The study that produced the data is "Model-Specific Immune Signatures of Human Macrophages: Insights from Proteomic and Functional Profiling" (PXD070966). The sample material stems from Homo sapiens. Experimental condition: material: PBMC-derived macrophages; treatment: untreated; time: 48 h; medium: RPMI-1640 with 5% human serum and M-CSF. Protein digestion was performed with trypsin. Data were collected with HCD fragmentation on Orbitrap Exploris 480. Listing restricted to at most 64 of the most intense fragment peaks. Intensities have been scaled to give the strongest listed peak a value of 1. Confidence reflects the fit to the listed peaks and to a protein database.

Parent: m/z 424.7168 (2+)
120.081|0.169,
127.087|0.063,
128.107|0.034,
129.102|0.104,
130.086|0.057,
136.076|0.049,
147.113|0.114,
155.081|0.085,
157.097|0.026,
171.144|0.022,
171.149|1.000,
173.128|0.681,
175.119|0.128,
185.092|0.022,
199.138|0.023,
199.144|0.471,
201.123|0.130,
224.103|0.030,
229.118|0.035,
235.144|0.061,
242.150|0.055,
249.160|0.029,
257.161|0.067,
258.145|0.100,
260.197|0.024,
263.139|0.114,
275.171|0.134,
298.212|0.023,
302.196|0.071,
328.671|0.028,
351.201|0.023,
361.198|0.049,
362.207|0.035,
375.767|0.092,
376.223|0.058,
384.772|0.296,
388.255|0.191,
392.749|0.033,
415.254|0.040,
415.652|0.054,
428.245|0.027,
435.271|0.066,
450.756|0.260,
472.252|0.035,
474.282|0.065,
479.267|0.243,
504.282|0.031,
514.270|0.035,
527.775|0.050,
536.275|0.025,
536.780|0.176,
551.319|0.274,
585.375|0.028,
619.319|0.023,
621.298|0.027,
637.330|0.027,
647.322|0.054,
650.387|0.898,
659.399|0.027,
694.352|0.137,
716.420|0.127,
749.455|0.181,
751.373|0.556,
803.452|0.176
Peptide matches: {"PGGSDFLR": "more likely than not, 75%", "something unlisted": "less likely, 25%"}
Neutral mass: 847.419 Da
Ion assignments:
* 120.081 = F immonium
* 127.087 = a2
* 155.081 = b2
* 175.119 = y1
* 435.271 = y3
* 619.319 = y5-H2O
* 637.330 = y5
* 694.352 = y6
* 751.373 = y7